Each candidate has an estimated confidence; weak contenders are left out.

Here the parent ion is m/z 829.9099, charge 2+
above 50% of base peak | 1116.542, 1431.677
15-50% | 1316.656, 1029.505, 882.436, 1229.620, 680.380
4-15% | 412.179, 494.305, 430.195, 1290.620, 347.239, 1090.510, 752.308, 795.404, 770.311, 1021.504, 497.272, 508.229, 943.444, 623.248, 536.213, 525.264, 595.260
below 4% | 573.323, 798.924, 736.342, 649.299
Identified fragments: b4-H2O (412.179); b4 (430.195); y4 (494.305); b5-H2O (525.264); int. FSDW (536.213); y5 (680.380); y6 (795.404); y7 (882.436); y8 (1029.505); y9 (1116.542); y10 (1229.620); y11 (1316.656); y12 (1431.677)
Best candidate: NLDSISFSDWFLSK [0.99]
Mods: none | Elemental formula: C77H111N17O24 | Error: +3.9 ppm | Share of listed intensity explained: 79% | Backbone bonds with an ion: 9 of 13 | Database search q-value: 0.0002 | Observed mass: 1657.805 Da | Order taken from the database: N1-L2, F11-K14

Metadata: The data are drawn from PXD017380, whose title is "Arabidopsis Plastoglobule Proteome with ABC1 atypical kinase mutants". The sample derives from Arabidopsis thaliana. Sample conditions: strain: Col-0; time: 2.5 weeks growth; medium: soil, 16 hour photoperiod. The proteins were cleaved with trypsin. Run on Q Exactive.